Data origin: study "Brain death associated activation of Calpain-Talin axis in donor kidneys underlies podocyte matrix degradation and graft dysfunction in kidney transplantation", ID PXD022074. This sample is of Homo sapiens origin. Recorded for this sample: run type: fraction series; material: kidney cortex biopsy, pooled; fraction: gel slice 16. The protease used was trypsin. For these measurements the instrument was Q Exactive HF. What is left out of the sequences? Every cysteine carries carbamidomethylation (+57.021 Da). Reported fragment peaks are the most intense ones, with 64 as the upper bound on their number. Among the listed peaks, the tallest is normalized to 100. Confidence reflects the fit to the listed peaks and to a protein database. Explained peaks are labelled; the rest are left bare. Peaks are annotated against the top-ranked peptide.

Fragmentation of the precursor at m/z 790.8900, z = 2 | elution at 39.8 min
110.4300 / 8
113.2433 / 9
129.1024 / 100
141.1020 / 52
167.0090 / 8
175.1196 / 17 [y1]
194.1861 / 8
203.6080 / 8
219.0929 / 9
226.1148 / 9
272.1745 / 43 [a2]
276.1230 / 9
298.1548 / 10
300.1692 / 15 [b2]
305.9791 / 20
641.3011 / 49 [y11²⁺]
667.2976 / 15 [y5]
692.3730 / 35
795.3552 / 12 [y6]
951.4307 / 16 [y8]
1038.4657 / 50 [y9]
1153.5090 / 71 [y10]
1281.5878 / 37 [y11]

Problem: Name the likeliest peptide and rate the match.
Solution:
- LWKDSGVQACFNR - 0.90